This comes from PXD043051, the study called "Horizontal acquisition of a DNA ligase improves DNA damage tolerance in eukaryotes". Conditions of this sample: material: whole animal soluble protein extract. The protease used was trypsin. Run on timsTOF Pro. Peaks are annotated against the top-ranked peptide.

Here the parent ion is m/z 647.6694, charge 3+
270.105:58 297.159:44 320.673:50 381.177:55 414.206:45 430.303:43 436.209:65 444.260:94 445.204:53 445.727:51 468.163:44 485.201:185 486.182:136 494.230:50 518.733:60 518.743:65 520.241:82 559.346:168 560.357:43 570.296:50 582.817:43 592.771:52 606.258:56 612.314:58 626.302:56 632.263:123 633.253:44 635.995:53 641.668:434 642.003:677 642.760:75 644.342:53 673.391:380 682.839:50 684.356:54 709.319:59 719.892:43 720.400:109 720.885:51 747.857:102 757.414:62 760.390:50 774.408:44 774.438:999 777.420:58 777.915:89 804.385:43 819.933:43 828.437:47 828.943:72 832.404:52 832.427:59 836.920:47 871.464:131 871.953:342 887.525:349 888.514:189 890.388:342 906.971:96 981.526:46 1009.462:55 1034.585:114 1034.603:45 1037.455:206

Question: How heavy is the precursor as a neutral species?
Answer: Neutral mass = 3 × (m/z − 1.00728) = 1939.986 Da.

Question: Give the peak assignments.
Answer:
430.303  y4
559.346  y5 +E
673.391  y6 +N
774.438  y7 +T
887.525  y8 +I
444.260  y8^2
1034.585  y9 +F
719.892  y12^2 +FKQ[Deamidated]
777.420  y13^2 +D
871.464  y15^2 +ST
906.971  y16^2 +A
757.414  y7-17
270.105  b3-17
485.201  b5-18
486.182  b5-17
632.263  b6-18
633.253  b6-17
381.177  b7-17^2
890.388  b8-17
445.204  b8-18^2
1037.455  b9-17
518.743  b9-18^2
626.302  b11-17^2
682.839  b12-18^2
804.385  b14-17^2
832.404  b15-18^2
641.668  precursor-18^3
642.003  precursor-17^3
520.241  int. DFKQ[Deamidated]
777.915  y13^2 13C

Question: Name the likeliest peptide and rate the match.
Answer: QASTDFKQ[Deamidated]FITNELGLK
Match confidence: very strong

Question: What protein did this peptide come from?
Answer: Alanine--glyoxylate aminotransferase (EDS130_LOCUS25569, A0A813QG43, Adineta ricciae), residues 282 to 298; it is shared, with other genes numbering 1.

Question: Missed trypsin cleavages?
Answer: 1 skipped, after K7.

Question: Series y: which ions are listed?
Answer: y4, y5, y6, y7, y8, y9, y12, y13, y15 and y16.

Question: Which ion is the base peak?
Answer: What appears at m/z 774.438 is y7, namely the last 7 residues (TNELGLK), charge 1+.